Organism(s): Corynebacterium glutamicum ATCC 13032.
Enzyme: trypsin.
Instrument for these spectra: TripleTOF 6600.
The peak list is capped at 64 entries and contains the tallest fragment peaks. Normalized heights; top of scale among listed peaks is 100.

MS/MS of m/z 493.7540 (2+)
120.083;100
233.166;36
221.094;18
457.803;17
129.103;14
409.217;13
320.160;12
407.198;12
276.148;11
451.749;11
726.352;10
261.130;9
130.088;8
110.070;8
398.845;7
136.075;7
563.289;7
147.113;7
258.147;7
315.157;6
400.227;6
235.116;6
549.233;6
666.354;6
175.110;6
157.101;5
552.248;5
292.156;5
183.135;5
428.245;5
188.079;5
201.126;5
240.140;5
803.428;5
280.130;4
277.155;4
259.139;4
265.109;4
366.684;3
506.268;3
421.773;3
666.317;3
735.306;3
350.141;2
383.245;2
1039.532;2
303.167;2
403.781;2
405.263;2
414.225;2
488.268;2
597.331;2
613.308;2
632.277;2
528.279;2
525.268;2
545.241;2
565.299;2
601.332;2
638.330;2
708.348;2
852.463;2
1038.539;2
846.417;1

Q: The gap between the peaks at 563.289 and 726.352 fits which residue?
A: Observed difference: 163.063. Matching residue: tyrosine (Y). Residue mass: 163.063.

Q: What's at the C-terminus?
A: Lysine (K).

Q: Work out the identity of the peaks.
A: 147.113 (y1 +K), 407.198 (y3 +ME), 506.268 (y4 +V), 563.289 (y5 +G), 726.352 (y6 +Y), 129.103 (y1-H2O), 130.088 (y1-NH3), 258.147 (y2-H2O), 708.348 (y6-H2O), 233.166 (a2), 221.094 (YG internal), 277.155 (IY internal), 320.160 (YGV internal), 120.083 (imm. F), 136.075 (imm. Y)

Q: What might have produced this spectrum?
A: FIYGVMEK, firm

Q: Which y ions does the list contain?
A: y1, y3, y4, y5 and y6.